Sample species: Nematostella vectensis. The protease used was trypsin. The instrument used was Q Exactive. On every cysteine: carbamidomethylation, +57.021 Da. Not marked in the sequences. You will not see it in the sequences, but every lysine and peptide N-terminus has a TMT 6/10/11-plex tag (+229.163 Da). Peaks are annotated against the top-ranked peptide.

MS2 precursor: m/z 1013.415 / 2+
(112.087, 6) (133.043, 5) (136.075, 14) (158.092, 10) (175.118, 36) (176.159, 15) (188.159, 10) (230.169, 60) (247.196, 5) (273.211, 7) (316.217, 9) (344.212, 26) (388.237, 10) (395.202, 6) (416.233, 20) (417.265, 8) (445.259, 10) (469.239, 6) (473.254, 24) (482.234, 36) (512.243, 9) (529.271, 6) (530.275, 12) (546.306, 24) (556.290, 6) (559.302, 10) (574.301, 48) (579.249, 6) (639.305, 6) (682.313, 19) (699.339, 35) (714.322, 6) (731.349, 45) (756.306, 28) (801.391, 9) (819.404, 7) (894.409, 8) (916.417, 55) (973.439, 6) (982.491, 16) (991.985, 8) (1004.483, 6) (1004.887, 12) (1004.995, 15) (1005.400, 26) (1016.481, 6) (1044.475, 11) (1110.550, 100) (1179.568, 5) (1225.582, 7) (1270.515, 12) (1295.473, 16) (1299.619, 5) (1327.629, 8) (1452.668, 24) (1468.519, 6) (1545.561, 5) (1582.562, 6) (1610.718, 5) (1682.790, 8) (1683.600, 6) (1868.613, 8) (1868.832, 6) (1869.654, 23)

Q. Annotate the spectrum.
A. imm(R-17) (112.087), imm(C(cam)) (133.043), imm(Y) (136.075), y1-17 (158.092), y1 (175.118), tag ion (230.169), a1 (316.217), b1 (344.212), y3 (395.202), a2 (417.265), b2 (445.259), y4 (482.234), b3 (559.302), y5-17 (579.249), b5-17 (714.322), b5 (731.349), y6 (756.306), b6 (894.409), b9 (1270.515), y10 (1295.473)

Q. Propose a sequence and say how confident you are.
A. NTNGDYTCDCNSGYR
Probability correct: 99%

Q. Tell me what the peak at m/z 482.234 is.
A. m/z 482.234 is labelled y4, which refers to the last 4 residues (SGYR), charge 1+.

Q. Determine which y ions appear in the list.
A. y1, y3, y4, y6 and y10.

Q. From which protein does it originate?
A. Uncharacterized protein (NEMVEDRAFT_v1g11770, A7SBY8), residues 372 to 386.

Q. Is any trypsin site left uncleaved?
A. No missed sites.